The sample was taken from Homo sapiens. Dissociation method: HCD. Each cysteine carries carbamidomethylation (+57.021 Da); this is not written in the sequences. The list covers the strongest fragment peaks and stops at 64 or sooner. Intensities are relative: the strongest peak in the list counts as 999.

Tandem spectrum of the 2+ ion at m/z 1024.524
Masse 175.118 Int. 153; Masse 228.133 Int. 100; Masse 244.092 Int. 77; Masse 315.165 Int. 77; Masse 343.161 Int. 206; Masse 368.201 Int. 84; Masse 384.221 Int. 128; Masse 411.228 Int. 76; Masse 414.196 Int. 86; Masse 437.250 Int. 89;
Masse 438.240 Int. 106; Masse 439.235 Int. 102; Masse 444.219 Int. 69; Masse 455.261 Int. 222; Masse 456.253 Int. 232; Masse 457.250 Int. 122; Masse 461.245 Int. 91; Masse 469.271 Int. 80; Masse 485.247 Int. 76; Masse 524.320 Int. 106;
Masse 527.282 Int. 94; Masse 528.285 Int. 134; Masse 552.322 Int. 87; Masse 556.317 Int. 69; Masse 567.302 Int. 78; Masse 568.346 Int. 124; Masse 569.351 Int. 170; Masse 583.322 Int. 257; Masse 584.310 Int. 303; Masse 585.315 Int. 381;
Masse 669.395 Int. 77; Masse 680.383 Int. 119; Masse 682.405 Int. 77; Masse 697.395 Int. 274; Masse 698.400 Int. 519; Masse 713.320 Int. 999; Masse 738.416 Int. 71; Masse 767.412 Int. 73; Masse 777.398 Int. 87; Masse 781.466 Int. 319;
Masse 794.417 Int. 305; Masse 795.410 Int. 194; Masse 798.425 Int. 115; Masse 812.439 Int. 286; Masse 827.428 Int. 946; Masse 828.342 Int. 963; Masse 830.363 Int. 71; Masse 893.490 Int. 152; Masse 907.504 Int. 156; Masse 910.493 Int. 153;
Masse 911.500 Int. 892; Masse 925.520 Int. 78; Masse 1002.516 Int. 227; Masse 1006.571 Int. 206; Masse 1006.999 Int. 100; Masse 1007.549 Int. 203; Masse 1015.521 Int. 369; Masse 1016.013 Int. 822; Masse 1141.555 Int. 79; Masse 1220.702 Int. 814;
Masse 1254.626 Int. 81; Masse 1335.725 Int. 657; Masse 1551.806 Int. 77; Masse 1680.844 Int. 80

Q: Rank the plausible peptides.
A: PNRETDDTLVLSFVGQTR
Match probability: 99%

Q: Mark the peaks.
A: y1+ = 175.118; b3+ = 368.201; y4-NH3+ = 444.219; y4+ = 461.245; b6+ = 713.320; y14-H2O++ = 767.412; y7-NH3+ = 777.398; y7+ = 794.417; b7+ = 828.342; y8+ = 907.504; y9+ = 1006.571; precursor-H2O++ = 1015.521; precursor-NH3++ = 1016.013; b10+ = 1141.555; y11+ = 1220.702; b11+ = 1254.626; y12+ = 1335.725; y14+ = 1551.806; y15+ = 1680.844

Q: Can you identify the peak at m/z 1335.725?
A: You are looking at y12+ at m/z 1335.725, which corresponds to the last 12 residues (DTLVLSFVGQTR), charge 1+.